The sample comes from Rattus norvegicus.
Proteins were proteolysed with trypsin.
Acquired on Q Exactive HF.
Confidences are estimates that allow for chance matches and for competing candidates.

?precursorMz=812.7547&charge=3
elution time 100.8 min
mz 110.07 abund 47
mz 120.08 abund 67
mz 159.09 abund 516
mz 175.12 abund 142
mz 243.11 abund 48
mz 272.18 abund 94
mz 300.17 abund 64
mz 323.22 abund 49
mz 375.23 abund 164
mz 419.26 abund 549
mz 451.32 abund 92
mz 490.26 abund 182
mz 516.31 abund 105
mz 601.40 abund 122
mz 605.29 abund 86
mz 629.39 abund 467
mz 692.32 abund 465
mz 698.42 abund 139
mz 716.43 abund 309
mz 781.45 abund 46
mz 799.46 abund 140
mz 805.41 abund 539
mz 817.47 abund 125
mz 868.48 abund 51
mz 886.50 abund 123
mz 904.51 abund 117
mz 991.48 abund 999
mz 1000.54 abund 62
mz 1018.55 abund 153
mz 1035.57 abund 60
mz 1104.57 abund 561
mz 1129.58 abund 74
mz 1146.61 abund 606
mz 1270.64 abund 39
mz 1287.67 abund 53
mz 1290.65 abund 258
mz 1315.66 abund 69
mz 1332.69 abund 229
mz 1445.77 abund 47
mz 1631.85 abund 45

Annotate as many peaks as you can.
m/z 175.12: y1
m/z 375.23: y3
m/z 490.26: y4
m/z 605.29: y5
m/z 692.32: y6
m/z 805.41: y7
m/z 991.48: y8
m/z 1104.57: y9
m/z 1290.65: y10
m/z 419.26: b1
m/z 516.31: b2
m/z 629.39: b3
m/z 716.43: b4
m/z 817.47: b5
m/z 904.51: b6
m/z 1018.55: b7
m/z 1146.61: b8
m/z 1332.69: b9
m/z 1445.77: b10
m/z 1631.85: b11
m/z 698.42: b4-H2O
m/z 799.46: b5-H2O
m/z 886.50: b6-H2O
m/z 1000.54: b7-H2O
m/z 1129.58: b8-NH3
m/z 1315.66: b9-NH3
m/z 601.40: a3
m/z 243.11: int(NQ)
m/z 272.18: int(WL-CO)
m/z 300.17: int(WL)
m/z 159.09: Imm-W

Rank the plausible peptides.
* [TMTpro]-NPLSTSNQWLWISDDTVR - 99%

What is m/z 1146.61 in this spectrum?
Ion: b8. m/z: 1146.61. Corresponds to the first 8 residues (NPLSTSNQ), charge 1+.

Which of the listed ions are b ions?
b1, b2, b3, b4, b5, b6, b7, b8, b9, b10 and b11.

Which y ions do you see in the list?
y1, y3, y4, y5, y6, y7, y8, y9 and y10.

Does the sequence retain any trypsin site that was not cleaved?
Zero missed sites.